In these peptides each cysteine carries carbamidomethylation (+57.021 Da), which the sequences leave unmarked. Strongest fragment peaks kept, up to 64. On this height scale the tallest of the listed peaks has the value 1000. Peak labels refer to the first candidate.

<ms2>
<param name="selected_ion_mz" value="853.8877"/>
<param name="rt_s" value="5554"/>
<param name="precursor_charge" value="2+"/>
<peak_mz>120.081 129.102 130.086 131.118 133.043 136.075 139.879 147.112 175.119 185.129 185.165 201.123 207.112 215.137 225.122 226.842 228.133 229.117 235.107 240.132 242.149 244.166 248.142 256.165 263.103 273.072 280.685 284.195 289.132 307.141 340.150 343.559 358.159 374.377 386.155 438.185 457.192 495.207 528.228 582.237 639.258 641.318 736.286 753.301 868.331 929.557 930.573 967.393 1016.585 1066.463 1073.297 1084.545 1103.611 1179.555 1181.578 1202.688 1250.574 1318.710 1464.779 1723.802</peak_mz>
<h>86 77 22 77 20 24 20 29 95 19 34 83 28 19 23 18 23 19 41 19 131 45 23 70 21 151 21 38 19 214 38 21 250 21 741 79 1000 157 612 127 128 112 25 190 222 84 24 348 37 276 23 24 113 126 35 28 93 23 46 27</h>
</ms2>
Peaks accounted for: 147.112 [y_1 +K], 307.141 [y_2 +C], 438.185 [y_3 +M], 495.207 [y_4 +G], 582.237 [y_5 +S], 639.258 [y_6 +G], 753.301 [y_7 +N], 868.331 [y_8 +D], 967.393 [y_9 +V], 1066.463 [y_10 +V], 1179.555 [y_11 +L], 1250.574 [y_12 +A], 273.072 [b_2 +(ac)-DD], 386.155 [b_3 +I], 457.192 [b_4 +A], 528.228 [b_5 +A], 641.318 [b_6 +L], 129.102 [y_1-H2O], 130.086 [y_1-NH3], 289.132 [y_2-H2O], 358.159 [a_3], 185.129 [internal IA], 201.123 [internal DI-CO], 229.117 [internal DI], 256.165 [internal IAA], 284.195 [internal ALV], 133.043 [immonium C(cam)]
Peptide: (ac)-DDIAALVVDNGSGMCK, confident, 99%
PTMs: acetylation on the N-terminus; Elemental formula: C69H115N19O27S2; Calculated monoisotopic mass: 1705.7651 Da; Intensity explained: 80%; Cleavages seen: 14 of 15

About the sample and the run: Organism: Homo sapiens. Sample details: clinical group: rheumatoid arthritis; material: CD8+ T cells; treatment: tocilizumab; time: 4 months; method: LC-MS/MS Q Exactive. Peptide fragmentation: HCD.